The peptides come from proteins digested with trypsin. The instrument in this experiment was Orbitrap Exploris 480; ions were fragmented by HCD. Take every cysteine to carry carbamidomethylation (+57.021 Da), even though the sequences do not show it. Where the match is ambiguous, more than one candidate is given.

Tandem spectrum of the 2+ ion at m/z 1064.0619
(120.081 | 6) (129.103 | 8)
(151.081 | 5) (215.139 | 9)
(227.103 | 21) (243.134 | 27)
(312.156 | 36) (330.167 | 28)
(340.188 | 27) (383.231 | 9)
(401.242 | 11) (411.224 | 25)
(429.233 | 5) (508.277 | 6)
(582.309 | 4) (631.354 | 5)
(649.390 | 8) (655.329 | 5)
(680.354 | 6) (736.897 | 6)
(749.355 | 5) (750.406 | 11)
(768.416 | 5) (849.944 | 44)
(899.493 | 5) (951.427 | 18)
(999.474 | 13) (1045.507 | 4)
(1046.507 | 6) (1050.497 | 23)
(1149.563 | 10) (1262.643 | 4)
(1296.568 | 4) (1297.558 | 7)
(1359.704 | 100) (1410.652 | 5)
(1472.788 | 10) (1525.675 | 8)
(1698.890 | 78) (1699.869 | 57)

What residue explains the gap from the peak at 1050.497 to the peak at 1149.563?
The residue matching the gap of 99.066 is valine (V), residue mass 99.068.

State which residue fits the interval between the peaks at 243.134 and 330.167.
Here the gap is 87.033, a match for serine (S) with its residue mass of 87.032.

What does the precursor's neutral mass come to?
Taking the proton mass 1.00728 off the m/z and then multiplying by 2 gives 2126.109 Da.

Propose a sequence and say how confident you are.
IESVPELPLVVSDSAESVEK
Chance of being right: 99%
Not ruled out: none

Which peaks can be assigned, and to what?
129.10: y1-H2O
215.14: a2
227.10: internal PE
243.13: b2
312.16: b3-H2O
330.17: b3
340.19: internal PEL
401.24: a4
411.22: b4-H2O
429.23: b4
508.28: b5-H2O
649.39: internal PELPLV
655.33: b6
680.35: y13++
736.90: y14++
750.41: b7-H2O
768.42: b7
849.94: y16++
951.43: y9
1050.50: y10
1149.56: y11
1262.64: y12
1359.70: y13
1472.79: y14
1698.89: y16

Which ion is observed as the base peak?
Ion: y13. m/z: 1359.704. Corresponds to the last 13 residues (PLVVSDSAESVEK), charge 1+.

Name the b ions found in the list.
b2, b3, b4, b6 and b7.

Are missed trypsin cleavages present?
Count: 0.